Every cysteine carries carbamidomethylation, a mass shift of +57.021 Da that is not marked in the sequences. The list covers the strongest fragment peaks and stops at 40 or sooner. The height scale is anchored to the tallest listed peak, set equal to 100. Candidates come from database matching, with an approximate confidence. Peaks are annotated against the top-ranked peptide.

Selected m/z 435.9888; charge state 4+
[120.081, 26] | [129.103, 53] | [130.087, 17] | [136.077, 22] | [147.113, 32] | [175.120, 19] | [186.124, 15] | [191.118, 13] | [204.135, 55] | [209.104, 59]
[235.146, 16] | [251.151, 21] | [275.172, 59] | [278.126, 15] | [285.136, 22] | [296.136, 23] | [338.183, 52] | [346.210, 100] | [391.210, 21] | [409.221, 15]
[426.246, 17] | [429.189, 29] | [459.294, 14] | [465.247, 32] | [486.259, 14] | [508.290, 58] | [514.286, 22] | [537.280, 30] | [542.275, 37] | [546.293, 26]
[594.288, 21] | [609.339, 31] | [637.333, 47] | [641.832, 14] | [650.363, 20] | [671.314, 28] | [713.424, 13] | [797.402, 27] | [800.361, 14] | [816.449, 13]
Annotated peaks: y1 +K (147.11) | y2 +G (204.14) | y3 +A (275.17) | y4 +A (346.21) | y5 +I (459.29) | y8 +VEE (816.45) | y10++ +M(ox)K (546.29) | b2 +AH (209.10) | b3 +S (296.14) | b4 +I (409.22) | b5 +Q (537.28) | b6 +I (650.36) | b7 +M(ox) (797.40) | b11++ (641.83) | y1-H2O (129.10) | y1-NH3 (130.09) | y2-H2O (186.12) | b3-H2O (278.13) | b4-H2O (391.21) | int. HSI (338.18) | int. KVEE (486.26)
Suggested sequence: AHSIQIM(ox)KVEEIAAGK (very high, 99%)
Chemical formula: C75H129N21O24S
Bond coverage: 12 of 15
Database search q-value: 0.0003
Species: Mus musculus
Stretches of unproven order: A1-H2, V9-E11

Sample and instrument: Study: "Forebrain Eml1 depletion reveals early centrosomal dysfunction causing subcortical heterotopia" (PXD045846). Sample origin: Mus musculus. Digest: trypsin. Setup: Q Exactive, HCD.